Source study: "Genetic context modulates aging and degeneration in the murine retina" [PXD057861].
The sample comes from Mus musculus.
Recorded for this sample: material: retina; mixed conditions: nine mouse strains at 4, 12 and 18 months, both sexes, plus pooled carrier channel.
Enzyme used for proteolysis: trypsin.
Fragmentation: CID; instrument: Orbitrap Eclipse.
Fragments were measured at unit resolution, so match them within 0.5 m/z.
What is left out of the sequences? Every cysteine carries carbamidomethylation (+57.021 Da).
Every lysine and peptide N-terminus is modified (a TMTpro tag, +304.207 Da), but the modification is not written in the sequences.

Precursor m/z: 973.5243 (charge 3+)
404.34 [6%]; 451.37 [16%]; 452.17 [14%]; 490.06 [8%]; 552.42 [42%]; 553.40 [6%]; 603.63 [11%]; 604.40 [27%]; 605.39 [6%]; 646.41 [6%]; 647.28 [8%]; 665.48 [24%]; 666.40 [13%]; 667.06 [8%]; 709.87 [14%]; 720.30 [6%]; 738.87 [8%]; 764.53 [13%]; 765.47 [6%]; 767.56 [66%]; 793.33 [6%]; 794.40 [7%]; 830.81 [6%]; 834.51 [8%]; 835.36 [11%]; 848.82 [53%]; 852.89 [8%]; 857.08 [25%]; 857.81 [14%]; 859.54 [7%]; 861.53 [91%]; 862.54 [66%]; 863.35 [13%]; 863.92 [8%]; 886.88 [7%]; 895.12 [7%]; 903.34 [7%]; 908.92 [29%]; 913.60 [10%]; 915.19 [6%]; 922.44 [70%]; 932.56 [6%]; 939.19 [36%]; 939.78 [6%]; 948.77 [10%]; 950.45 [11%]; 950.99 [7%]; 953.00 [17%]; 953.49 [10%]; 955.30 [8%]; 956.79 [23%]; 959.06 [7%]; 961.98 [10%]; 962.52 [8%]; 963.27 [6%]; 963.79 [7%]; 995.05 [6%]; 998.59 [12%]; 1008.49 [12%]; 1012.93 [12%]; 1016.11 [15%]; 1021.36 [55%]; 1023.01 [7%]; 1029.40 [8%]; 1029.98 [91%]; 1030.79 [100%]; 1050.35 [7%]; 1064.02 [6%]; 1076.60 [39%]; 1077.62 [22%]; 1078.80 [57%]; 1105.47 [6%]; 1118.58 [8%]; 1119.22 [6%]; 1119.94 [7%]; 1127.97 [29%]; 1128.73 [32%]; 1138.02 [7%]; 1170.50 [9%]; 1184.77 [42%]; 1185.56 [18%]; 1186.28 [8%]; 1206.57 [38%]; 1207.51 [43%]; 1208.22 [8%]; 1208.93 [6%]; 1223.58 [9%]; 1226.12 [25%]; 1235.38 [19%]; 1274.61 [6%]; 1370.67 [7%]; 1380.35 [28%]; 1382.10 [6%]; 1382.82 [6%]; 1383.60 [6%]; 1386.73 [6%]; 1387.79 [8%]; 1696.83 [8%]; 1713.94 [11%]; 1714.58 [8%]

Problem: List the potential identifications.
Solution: VLEFHFEPNDYFTNPVLTK
Estimated probability: 0.99

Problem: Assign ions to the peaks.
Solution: 861.53 -> y5; 1029.98 -> b14^2+; 922.44 -> b12^2+; 848.82 -> b11^2+; 552.42 -> y2; 1076.60 -> y7; 1206.57 -> b7; 1127.97 -> b16^2+ or y16-H2O^2+; 1226.12 -> b18-NH3^2+ or b18-H2O^2+; 857.08 -> y12^2+; 665.48 -> y3; 451.37 -> y1; 709.87 -> b9^2+; 666.40 -> y3 iso1; 764.53 -> y4; 1223.58 -> y8; 1118.58 -> b16-H2O^2+; 1386.73 -> y9; 793.33 -> b4; 646.41 -> b3; 404.34 -> b1; 995.05 -> y14^2+; 553.40 -> y2 iso1

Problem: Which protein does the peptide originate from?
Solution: Nucleosome assembly protein 1-like 4 (Nap1l4, Q78ZA7), residues 205 to 223.

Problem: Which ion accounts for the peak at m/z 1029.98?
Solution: The peak at m/z 1029.98 is the ion b14^2+, which here means the first 14 residues (VLEFHFEPNDYFTN), charge 2+.

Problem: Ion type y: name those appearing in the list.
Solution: y1, y2, y3, y4, y5, y7, y8, y9, y12 and y14.